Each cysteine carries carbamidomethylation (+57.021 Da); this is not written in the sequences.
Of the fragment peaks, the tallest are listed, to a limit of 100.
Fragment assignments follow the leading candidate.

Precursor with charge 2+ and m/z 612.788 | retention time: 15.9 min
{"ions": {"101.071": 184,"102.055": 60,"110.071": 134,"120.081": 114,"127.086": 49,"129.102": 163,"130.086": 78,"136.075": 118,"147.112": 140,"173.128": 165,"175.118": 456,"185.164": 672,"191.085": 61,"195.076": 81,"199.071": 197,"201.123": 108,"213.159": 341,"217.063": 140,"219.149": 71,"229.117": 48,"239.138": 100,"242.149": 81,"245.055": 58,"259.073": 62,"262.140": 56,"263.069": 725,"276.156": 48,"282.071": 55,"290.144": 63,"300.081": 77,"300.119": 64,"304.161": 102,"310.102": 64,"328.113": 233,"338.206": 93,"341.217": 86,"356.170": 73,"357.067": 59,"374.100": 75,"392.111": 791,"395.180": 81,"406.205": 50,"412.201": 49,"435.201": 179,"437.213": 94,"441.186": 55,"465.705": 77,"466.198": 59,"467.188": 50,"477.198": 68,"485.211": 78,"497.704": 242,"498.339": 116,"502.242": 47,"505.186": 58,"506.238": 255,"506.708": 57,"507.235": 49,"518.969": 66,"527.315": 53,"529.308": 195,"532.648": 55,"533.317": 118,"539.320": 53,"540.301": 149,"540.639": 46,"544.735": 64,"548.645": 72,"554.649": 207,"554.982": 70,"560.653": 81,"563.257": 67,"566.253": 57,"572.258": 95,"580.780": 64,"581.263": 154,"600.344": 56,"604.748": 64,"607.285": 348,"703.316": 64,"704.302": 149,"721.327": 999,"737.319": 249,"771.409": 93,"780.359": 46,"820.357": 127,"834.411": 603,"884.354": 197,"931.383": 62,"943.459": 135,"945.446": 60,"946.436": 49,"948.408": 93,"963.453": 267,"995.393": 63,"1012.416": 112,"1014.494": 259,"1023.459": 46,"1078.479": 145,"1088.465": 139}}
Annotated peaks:
ion	m/z
y1	175.118
y2	290.144
y3	437.213
y4	566.253
y6	737.319
y7	884.354
y8	1012.416
y8²⁺	506.708
y9²⁺	563.257
b2	213.159
b3	341.217
y7-CH4SO	820.357
y8-CH4SO	948.408
y8-NH3	995.393
y8-H2O²⁺	497.704
a2	185.164
immonium Q	101.071
immonium E	102.055
immonium F	120.081
Candidates:
* VLQM(+15.99)GNEFDR | 99%
Matched intensity: 24%; Cleavages seen: 8 of 9; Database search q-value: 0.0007; Protein: COP9 signalosome complex subunit 1 (CSN1, P45432); Position in protein: 408-417; Observed mass: 1223.561 Da
Looks chimeric with: M(+15.99)DEINTAMER (2+, m/z 613.26): b2 263.069, y2 304.161, b3 392.111, y3 435.201, y4 506.238, y5 607.285, y6 721.327, y7 834.411, y8 963.453, y9 1078.479

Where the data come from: Biological source: Arabidopsis thaliana. Recorded for this sample: material: anthers; time: flower stage 12-15; genotype: QQS overexpression (35S:QQS-Flag); extract: anti-FLAG immunoprecipitation. Proteolysis was carried out with trypsin. The instrument was LTQ, and the fragmentation method was HCD.